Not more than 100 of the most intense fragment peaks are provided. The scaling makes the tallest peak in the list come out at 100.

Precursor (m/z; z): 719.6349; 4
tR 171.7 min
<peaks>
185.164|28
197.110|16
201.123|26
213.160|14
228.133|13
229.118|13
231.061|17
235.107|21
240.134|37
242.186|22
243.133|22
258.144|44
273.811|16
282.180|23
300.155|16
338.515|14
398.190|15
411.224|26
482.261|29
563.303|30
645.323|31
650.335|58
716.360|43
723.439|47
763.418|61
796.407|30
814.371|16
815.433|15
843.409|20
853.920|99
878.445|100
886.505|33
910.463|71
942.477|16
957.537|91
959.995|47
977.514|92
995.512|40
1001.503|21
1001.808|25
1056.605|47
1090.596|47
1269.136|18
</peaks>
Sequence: LKPAIEAYAVLDDEEKIVDLSSSIEK
Conf.: high, 99%
Modified residues: none | Molecular formula: C128H211N29O45 | Error: -0.3 ppm | Intensity explained: 81% | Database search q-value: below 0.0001 | From protein: PAS domain-containing protein (CT2071, Q8KAT4) | Residues: 113-138 | Observed mass: 2874.510 Da | Order not fixed by the main ion series: L1-K2, A4-A7, D13-K16, S22-K26
Ions assigned:
int(VL-CO) 185.164
int(LS) 201.123
int(VL) 213.160
int(LD) 229.118
int(DD) 231.061
int(AY) 235.107
b2 242.186
int(IE) 243.133
y2-H2O 258.144
int(PAI) 282.180
int(PAIE) 411.224
int(PAIEA) 482.261
y5 563.303
int(PAIEAY) 645.323
y6 650.335
b7 723.439
y7 763.418
y14^2 796.407
y15^2 853.920
y8 878.445
b8 886.505
y16^2 910.463
b9 957.537
y17^2 959.995
y9 977.514
y18^2 995.512
b10 1056.605
y10 1090.596
y23^2 1269.136

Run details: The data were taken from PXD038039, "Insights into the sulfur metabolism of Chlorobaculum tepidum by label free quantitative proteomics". organism=Chlorobaculum tepidum TLS. Conditions of this sample: material: whole cell lysate; time: 40 hours post incubation. Protein digestion was performed with trypsin. Which fragmentation method? HCD.